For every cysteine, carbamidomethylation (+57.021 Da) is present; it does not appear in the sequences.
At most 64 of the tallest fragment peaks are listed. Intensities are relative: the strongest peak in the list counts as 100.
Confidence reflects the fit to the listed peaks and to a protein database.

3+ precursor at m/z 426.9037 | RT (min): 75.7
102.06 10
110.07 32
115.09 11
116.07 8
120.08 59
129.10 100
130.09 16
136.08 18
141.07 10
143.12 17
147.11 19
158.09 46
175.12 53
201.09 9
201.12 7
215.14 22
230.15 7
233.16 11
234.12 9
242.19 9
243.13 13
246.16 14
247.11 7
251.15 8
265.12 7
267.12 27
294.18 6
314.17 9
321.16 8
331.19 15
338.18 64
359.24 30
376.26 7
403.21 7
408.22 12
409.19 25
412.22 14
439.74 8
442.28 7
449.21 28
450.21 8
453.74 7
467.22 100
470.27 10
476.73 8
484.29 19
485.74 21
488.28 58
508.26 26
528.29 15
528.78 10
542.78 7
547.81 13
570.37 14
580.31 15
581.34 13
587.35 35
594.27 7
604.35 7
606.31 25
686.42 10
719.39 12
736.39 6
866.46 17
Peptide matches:
#1 IEAVFIDDTKK (confidence 0.99)
PTMs: none
Formula: C58H95N13O19
Calculated monoisotopic mass: 1277.6867 Da
Precursor mass error: +2.0 ppm
Explained intensity: 24%
Order not shown by the fragments: I1-E2, F5-I6, T9-K10
Matched peaks: 102.06 (imm E); 120.08 (imm F); 129.10 (y1-H2O); 130.09 (y1-NH3); 147.11 (y1); 215.14 (a2); 243.13 (b2); 314.17 (b3); 376.26 (y3); 606.31 (y5); 866.46 (y7)

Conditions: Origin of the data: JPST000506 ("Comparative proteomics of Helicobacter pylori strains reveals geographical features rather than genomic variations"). Digestion enzyme: trypsin.